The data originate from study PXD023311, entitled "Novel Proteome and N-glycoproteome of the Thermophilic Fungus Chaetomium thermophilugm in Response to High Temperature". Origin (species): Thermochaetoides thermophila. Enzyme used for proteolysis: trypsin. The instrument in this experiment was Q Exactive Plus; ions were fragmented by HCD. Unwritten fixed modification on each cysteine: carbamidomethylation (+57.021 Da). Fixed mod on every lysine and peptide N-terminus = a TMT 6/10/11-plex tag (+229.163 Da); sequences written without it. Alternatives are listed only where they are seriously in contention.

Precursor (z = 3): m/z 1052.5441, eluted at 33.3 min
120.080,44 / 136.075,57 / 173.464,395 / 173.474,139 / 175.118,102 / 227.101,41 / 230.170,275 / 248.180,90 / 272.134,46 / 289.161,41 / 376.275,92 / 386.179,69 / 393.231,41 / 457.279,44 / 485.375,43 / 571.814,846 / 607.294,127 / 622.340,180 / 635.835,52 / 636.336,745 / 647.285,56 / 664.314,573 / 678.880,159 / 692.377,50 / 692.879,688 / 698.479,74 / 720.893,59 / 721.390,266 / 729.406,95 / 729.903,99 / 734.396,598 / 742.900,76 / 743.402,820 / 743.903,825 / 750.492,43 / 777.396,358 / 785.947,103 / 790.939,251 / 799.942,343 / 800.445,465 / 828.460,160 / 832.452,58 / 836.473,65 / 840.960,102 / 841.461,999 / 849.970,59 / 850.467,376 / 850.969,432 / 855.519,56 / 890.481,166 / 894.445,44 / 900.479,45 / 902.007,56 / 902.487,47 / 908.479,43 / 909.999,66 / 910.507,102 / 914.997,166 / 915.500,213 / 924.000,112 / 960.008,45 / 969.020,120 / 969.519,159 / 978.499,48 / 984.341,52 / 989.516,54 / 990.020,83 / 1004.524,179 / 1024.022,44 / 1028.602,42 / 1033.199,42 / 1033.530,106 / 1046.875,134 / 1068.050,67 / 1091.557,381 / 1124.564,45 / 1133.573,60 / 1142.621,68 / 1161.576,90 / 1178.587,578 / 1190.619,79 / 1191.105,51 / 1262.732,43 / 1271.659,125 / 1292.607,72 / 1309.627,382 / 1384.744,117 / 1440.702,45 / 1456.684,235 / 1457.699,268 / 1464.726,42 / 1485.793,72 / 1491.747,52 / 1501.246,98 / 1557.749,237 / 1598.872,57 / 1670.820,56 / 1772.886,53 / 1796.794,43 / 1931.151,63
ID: YKYNDELTLTFMSSNLIGGFNNR (0.99)
Modifications: only the fixed ones
Explained intensity: 76%
Cleavages seen: 19 of 22
Protein: Elongation factor 1-gamma-like protein (CTHT_0067860, G0SGX0)
Position in protein: 302-324
Stretches of unproven order: N4-D5, G19-N21
Explained peaks: b10-H2O²⁺ (841.461), b5²⁺ (571.814), b8²⁺ 13C (743.903), b8²⁺ (743.402), b6²⁺ (636.336), b7²⁺ (692.879), b8-H2O²⁺ (734.396), y11 (1178.587), y6 (664.314), b9²⁺ 13C (800.445), b10²⁺ 13C (850.969), y12 (1309.627), y10 (1091.557), b10²⁺ (850.467), y7 (777.396), b9²⁺ (799.942), cleaved tag (230.170), y13 13C (1457.699), b9-H2O²⁺ (790.939), y14 (1557.749), y13 (1456.684), b11-H2O²⁺ 13C (915.500), y9 (1004.524), b11-H2O²⁺ (914.997), y8 (890.481), precursor-NH3³⁺ (1046.875), y5 (607.294), b6 (1271.659), b7 (1384.744), b11²⁺ (924.000), y1 (175.118), b12²⁺ 13C (990.020), y12-NH3 (1292.607), b8 (1485.793), y3-NH3 (386.179), b5 (1142.621), b15²⁺ (1133.573), immonium Y (136.075), b9 (1598.872), y6-NH3 (647.285), y15 (1670.820), b12²⁺ (989.516), y2-NH3 (272.134), b15-H2O²⁺ (1124.564), immonium F (120.080), b13-H2O²⁺ (1024.022), b3²⁺ (457.279), b2 (750.492), y2 (289.161), b1 (393.231)